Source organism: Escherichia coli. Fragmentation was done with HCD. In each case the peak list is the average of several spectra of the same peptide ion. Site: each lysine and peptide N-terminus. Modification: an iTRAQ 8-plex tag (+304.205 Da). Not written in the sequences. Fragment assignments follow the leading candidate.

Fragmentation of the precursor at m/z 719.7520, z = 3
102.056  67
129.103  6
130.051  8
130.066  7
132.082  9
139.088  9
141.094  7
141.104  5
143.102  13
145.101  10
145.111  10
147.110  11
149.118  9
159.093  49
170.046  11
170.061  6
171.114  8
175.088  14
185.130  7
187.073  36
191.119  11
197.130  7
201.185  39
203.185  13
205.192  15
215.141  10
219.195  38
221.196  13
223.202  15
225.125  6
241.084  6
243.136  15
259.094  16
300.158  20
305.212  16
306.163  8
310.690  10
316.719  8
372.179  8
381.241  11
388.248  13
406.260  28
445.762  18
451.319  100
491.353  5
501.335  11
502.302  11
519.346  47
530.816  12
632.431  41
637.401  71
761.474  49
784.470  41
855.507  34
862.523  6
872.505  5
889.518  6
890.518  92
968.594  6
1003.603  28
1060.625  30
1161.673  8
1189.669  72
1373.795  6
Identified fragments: y1 +K at 451.319, y2 +W at 637.401, y3 +F at 784.470, y4 +A at 855.507, y5 +I at 968.594, b1 +T at 406.260, b2 +I at 519.346, b3 +L at 632.431, b4 +E at 761.474, b5 +E at 890.518, b6 +L at 1003.603, b7 +G at 1060.625, b8 +E at 1189.669, b10 +IA at 1373.795, y2-17^2 at 310.690, b2-18 at 501.335, b5-18 at 872.505, a2 at 491.353, a5 at 862.523, a8 at 1161.673, LG internal at 171.114, IA internal at 185.130, GE internal at 187.073, LE-28 internal at 215.141, LE-18 internal at 225.125, EE-18 internal at 241.084, LE internal at 243.136, EE internal at 259.094, ELG internal at 300.158, LEE internal at 372.179, imm. E at 102.056, imm. W at 159.093, whole tag at 305.212
Sequence: TILEELGEIAFWK
Certainty: 99%
Monoisotopic mass: 2156.2343 Da
Matched intensity: 72%
Bond coverage: 12 of 12
Protein match: Molybdopterin molybdenumtransferase (moeA, P12281)
Position in protein: 263-275
Species: Escherichia coli
Residues whose order the peaks leave open: none